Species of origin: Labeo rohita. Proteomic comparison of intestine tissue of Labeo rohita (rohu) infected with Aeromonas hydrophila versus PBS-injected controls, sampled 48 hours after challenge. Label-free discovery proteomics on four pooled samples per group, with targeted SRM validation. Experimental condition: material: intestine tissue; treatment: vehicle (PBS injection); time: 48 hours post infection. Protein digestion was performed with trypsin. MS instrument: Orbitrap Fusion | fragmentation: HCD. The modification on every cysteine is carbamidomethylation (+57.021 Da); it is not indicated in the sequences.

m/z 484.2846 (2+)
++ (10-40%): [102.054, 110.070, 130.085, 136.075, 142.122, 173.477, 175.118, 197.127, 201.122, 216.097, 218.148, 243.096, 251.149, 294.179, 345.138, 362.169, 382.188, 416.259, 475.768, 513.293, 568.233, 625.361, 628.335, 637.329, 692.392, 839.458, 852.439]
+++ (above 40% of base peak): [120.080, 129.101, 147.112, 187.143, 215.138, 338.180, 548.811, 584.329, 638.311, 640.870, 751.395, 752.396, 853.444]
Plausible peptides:
  KFDVFIAK, probability 0.99
Mods: none
Molecular formula: C48H74N10O11
Monoisotopic mass: 966.5539 Da
Precursor mass error: +0.8 ppm
Intensity explained: 26%
Bonds covered: 5 of 7
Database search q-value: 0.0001
Stretches of unproven order: D3-F5
Peak annotations:
120.080 → immonium F
129.101 → y1-18
130.085 → y1-17
147.112 → y1
201.122 → y2-17
218.148 → y2
475.768 → precursor-17^2
637.329 → b5
692.392 → y6
839.458 → y7